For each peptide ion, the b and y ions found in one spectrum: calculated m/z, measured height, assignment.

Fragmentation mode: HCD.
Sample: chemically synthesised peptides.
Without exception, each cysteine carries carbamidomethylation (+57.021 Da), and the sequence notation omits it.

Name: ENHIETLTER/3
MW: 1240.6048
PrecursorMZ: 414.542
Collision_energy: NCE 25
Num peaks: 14
175.119 110 y1
203.108 40 y3^2
259.650 30 y4^2
304.162 130 y2
381.152 70 b3
405.209 999 y3
494.236 40 b4
499.767 10 y8^2
518.293 200 y4
556.788 20 y9^2
619.341 130 y5
623.278 70 b5
724.326 110 b6
748.384 10 y6

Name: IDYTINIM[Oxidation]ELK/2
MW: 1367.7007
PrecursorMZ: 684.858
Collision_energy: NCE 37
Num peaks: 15
147.113 240 y1
229.118 999 b2
260.197 340 y2
389.239 200 y3
392.182 150 b3
493.229 150 b4
536.275 559 y4
606.313 20 b5
649.359 280 y5
720.356 50 b6
763.402 659 y6
876.486 390 y7
977.534 280 y8
1140.597 120 y9
1255.624 90 y10

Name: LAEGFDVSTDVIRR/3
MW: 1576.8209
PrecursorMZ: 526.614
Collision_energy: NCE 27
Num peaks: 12
175.119 20 y1
185.128 230 b2
272.190 10 y4^2
314.171 20 b3
423.743 70 y7^2
473.277 120 y8^2
530.791 100 y9^2
543.373 30 y4
604.325 80 y10^2
632.836 450 y11^2
697.357 999 y12^2
732.876 529 y13^2

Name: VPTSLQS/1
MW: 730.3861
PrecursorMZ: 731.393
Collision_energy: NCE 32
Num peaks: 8
197.128 589 b2
234.108 569 y2
298.176 549 b3
347.193 110 y3
385.208 659 b4
498.292 799 b5
626.351 819 b6
632.325 999 y6

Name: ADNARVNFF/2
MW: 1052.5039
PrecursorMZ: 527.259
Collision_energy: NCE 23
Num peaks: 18
166.086 999 y1
187.071 180 b2
301.114 80 b3
313.155 529 y2
314.164 50 b6^2
371.186 60 b7^2
372.151 40 b4
427.198 120 y3
434.227 60 y7^2
444.720 380 b8^2
491.741 50 y8^2
528.253 100 b5
627.321 160 b6
682.367 100 y5
741.364 709 b7
753.404 140 y6
867.447 250 y7
888.432 709 b8

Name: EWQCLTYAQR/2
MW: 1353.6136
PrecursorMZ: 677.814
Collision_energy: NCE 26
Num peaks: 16
175.119 120 y1
303.178 160 y2
316.129 140 b2
374.215 400 y3
444.188 90 b3
456.224 40 y7^2
520.253 260 y8^2
537.278 549 y4
604.218 40 b4
613.293 70 y9^2
638.326 999 y5
717.302 30 b5
751.410 509 y6
818.350 20 b6
911.440 989 y7
1039.499 500 y8

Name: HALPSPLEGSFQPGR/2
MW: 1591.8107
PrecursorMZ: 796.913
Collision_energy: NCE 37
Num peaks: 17
175.119 70 y1
209.103 999 b2
322.187 190 b3
329.193 130 y3
457.252 20 y4
506.272 10 b5
544.280 40 y10^2
604.320 30 y5
691.352 10 y6
748.374 240 y7
877.416 110 y8
990.500 40 y9
1087.553 210 y10
1174.585 100 y11
1271.638 939 y12
1384.722 210 y13
1455.759 80 y14